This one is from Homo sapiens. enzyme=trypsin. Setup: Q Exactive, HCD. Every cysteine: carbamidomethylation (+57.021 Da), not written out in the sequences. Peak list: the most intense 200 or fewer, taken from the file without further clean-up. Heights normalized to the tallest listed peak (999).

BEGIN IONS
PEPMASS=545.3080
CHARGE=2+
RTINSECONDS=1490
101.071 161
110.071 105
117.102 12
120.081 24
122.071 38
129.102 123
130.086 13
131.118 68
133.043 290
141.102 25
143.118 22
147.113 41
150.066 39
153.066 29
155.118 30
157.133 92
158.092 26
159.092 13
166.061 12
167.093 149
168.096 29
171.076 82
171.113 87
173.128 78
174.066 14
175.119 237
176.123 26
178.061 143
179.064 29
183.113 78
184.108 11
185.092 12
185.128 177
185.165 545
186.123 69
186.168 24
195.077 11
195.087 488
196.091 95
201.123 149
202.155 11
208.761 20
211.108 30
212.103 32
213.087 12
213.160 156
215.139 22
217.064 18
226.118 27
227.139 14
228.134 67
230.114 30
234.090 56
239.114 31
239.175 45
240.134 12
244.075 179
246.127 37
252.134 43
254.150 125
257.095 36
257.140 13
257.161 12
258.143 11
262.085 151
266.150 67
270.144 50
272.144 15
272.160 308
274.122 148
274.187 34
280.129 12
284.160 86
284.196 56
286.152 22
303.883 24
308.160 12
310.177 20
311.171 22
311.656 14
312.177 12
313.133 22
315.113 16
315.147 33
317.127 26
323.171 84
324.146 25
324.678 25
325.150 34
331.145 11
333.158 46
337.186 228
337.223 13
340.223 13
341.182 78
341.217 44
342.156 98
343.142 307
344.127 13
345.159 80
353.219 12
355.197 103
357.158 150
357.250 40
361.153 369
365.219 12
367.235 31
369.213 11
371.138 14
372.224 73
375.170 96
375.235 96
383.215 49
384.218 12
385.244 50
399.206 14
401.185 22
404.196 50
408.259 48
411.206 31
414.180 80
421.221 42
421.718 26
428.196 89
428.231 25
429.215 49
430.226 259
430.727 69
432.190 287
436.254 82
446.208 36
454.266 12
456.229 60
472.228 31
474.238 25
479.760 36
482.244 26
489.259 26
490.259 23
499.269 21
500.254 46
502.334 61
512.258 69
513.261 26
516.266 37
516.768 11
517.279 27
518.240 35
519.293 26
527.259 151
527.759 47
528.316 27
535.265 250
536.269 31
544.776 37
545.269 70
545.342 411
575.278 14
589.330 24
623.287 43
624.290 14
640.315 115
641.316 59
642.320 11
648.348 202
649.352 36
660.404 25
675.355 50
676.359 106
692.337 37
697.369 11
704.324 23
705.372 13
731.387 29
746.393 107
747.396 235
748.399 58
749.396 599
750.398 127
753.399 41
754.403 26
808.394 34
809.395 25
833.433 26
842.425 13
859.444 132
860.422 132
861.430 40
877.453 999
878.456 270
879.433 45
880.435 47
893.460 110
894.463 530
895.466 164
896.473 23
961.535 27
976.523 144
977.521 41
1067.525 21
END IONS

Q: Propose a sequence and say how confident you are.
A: {"IVQTLCTVR": "99%"}

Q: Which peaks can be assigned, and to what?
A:
m/z 101.071: imm Q
m/z 133.043: imm C(cam)
m/z 158.092: y1-NH3
m/z 175.119: y1
m/z 176.123: y1 M+1
m/z 185.165: a2
m/z 186.168: a2 M+1
m/z 213.160: b2
m/z 257.161: y2-NH3
m/z 274.187: y2
m/z 324.678: y5^2+
m/z 341.217: b3
m/z 343.142: internal CTV-H2O
m/z 357.158: internal TLC-H2O
m/z 361.153: internal CTV
m/z 375.170: internal TLC
m/z 375.235: y3
m/z 430.226: y7-H2O^2+
m/z 430.727: y7-H2O^2+ M+1
m/z 474.238: internal LCTV
m/z 479.760: y8-H2O^2+
m/z 518.240: y4-NH3
m/z 535.265: y4
m/z 536.269: y4 M+1
m/z 648.348: y5
m/z 649.352: y5 M+1
m/z 697.369: b6-H2O
m/z 731.387: y6-H2O
m/z 749.396: y6
m/z 750.398: y6 M+1
m/z 859.444: y7-H2O
m/z 860.422: y7-NH3
m/z 861.430: y7-NH3 M+1
m/z 877.453: y7
m/z 878.456: y7 M+1
m/z 976.523: y8
m/z 977.521: y8 M+1
Probable co-eluting peptide: NVTHIDQALQEAHR/3 at m/z 544.61, with y2 312.177, y3 383.215, y4 512.258, y5 640.315, y6 753.399, b7 808.394, b8 879.433, y9 1067.525